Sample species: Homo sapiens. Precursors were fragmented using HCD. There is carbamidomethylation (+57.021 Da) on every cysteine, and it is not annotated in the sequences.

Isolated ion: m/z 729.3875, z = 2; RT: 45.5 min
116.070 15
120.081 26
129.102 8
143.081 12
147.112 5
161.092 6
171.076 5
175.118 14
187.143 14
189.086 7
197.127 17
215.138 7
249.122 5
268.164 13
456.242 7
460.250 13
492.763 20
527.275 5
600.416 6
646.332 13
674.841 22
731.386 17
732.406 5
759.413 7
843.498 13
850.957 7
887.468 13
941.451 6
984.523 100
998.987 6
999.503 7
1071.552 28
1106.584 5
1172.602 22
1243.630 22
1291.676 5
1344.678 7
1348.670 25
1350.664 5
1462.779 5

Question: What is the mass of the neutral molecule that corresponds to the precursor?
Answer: Mass (neutral) 1456.760 Da, computed as (m/z − 1.00728) × 2.

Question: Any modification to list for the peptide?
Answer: No.

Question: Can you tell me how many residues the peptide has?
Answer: 14 amino acid residues.

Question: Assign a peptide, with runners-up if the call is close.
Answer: ITATSPGALWGLDR - secure, 99%

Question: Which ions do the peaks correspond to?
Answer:
m/z 161.092: int TS-CO
m/z 171.076: int TS-H2O
m/z 175.118: y1
m/z 187.143: a2
m/z 189.086: int TS
m/z 197.127: b2-H2O
m/z 215.138: b2
m/z 268.164: b3-H2O
m/z 456.242: b5-H2O
m/z 460.250: y4
m/z 492.763: y9^2+
m/z 527.275: y10-H2O^2+
m/z 646.332: y5
m/z 759.413: y6
m/z 887.468: y8
m/z 984.523: y9
m/z 1071.552: y10
m/z 1172.602: y11
m/z 1243.630: y12
m/z 1344.678: y13

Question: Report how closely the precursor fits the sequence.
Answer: The calculated m/z equals 729.3910; accordingly, the error equals -4.8 ppm.

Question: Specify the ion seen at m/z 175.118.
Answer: The ion y1 gives the peak at m/z 175.118; it corresponds to the last residue (R), charge 1+.